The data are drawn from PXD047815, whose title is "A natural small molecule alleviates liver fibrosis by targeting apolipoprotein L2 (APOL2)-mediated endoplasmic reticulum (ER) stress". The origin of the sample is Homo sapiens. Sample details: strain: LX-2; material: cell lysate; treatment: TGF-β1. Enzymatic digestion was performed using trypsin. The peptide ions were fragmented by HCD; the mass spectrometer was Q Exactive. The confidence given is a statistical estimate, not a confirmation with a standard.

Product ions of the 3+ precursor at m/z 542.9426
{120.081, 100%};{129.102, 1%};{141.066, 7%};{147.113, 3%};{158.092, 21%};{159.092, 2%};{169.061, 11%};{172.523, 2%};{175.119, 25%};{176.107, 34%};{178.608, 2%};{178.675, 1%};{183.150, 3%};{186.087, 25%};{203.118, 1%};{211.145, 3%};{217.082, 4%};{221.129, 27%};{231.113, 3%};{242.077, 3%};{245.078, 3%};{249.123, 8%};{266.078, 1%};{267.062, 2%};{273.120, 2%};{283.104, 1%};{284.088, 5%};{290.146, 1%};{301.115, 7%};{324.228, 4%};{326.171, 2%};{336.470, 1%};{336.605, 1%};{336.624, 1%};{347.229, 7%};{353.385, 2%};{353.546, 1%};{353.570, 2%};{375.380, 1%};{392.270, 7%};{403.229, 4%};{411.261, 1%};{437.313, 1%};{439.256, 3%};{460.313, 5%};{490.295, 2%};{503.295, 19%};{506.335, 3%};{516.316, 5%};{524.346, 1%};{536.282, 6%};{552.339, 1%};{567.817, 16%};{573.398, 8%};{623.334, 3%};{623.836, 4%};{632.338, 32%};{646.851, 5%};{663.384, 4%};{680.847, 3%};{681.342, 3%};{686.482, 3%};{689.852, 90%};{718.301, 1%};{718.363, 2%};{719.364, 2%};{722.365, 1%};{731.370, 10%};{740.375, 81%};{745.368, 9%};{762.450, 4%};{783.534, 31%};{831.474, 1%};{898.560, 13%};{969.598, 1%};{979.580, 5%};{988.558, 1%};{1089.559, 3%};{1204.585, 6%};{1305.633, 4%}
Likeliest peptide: FTDEESRVFLLDR (confidence 99%)
Mods: none
Theoretical neutral mass: 1625.8049 Da
Precursor mass error: +0.6 ppm
Matched intensity: 64%
Bonds covered: 11 of 12
Ions assigned: {"175.119": "y1 +R", "290.146": "y2 +D", "403.229": "y3 +L", "516.316": "y4 +L", "663.384": "y5 +F", "762.450": "y6 +V", "503.295": "y8^2 +SR", "567.817": "y9^2 +E", "632.338": "y10^2 +E", "689.852": "y11^2 +D", "740.375": "y12^2 +T", "249.123": "b2 +FT", "158.092": "y1-17", "273.120": "y2-17", "988.558": "y8-17", "623.334": "y10-18^2", "680.847": "y11-18^2", "681.342": "y11-17^2", "731.370": "y12-18^2", "231.113": "b2-18", "221.129": "a2", "217.082": "int. TD", "245.078": "int. DE", "120.081": "imm. F", "623.836": "y10-18^2 M+1"}